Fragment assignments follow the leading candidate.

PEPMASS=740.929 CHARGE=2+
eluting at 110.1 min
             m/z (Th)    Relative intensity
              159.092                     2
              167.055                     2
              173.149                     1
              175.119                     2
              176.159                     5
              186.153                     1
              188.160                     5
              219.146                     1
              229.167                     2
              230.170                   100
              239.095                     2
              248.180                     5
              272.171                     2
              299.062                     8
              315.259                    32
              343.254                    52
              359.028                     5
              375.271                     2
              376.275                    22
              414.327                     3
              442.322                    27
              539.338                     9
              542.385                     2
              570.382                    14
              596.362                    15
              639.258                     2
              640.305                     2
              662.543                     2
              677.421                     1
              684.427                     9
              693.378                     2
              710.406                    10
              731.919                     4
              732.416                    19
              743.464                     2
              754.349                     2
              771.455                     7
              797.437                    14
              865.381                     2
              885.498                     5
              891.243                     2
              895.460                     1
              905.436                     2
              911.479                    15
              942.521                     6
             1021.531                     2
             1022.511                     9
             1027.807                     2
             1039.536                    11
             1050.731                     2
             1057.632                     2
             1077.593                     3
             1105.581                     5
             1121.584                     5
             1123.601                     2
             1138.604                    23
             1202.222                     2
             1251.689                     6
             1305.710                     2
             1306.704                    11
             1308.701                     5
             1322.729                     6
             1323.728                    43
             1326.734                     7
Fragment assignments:
376.275 y1
539.338 y2
596.362 y3
710.406 y4
797.437 y5
911.479 y6
1039.536 y7
1138.604 y8
343.254 b1
442.322 b2
570.382 b3
684.427 b4
771.455 b5
885.498 b6
942.521 b7
1105.581 b8
693.378 y4-NH3
1021.531 y7-H2O
1022.511 y7-NH3
1121.584 y8-NH3
315.259 a1
414.327 a2
542.385 a3
743.464 a5
1077.593 a8
731.919 precursor-H2O^2
732.416 precursor-NH3^2
230.170 tag ion
Best candidate: [TMT6plex]-IVQNSNGYK[TMT6plex]
How sure: near certain
Modifications: a TMT 6/10/11-plex tag on the N-terminus and a TMT 6/10/11-plex tag on K9 | Formula: C60[13C]8H111N15[15N]2O19 | Calculated mass: 1479.8451 Da | Bonds covered: 8 of 8 | Protein: UDP-glucose 6-dehydrogenase (UGDH, O60701)

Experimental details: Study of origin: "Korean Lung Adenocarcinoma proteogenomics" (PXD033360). Taxonomy: Homo sapiens. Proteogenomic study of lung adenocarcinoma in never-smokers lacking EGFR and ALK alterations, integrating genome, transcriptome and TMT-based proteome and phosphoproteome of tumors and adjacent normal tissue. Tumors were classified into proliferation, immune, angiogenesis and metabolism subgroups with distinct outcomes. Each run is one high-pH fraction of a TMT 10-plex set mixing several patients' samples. Conditions of this sample: material: lung tissue; clinical group: never-smoker lung adenocarcinoma without EGFR or ALK alteration; extract: tryptic peptides, high-pH reversed-phase fraction, global proteome; fraction: 13. enzyme=trypsin. MS/MS on Q Exactive, fragmentation by HCD.